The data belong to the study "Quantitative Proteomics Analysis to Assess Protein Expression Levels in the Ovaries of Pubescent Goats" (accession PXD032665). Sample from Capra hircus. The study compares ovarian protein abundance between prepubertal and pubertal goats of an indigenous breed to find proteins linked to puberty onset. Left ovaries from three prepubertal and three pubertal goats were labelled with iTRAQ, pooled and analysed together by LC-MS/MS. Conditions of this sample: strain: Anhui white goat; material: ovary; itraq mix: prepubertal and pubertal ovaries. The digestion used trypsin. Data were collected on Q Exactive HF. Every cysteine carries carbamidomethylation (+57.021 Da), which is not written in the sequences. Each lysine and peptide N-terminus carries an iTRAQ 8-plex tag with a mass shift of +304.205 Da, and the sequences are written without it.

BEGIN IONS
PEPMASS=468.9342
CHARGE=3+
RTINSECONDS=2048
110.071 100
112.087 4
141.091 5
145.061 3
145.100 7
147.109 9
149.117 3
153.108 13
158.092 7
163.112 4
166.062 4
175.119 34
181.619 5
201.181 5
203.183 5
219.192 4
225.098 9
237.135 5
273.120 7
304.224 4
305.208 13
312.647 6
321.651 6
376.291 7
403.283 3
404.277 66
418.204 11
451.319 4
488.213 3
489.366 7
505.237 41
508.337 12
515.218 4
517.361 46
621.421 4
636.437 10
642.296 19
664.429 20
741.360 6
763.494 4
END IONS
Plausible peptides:
  VLFVHSGADR (confident, 99%)
PTMs: only the fixed ones; Chemical formula: C56[13C]7H101N18[15N]O17; Mass error: -1.4 ppm; Intensity explained: 79%; Bonds covered: 7 of 9; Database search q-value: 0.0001
Matched peaks: H immonium at 110.071, R-NH3 immonium at 112.087, SG internal at 145.061, y1-NH3 at 158.092, y1 at 175.119, HS internal at 225.098, VH internal at 237.135, y2-NH3 at 273.120, y6-H2O(2+) at 312.647, y6(2+) at 321.651, a1 at 376.291, b1 at 404.277, y4 at 418.204, y5-NH3 at 488.213, a2 at 489.366, y5 at 505.237, b2 at 517.361, a3 at 636.437, y6 at 642.296, b3 at 664.429, y7 at 741.360, b4 at 763.494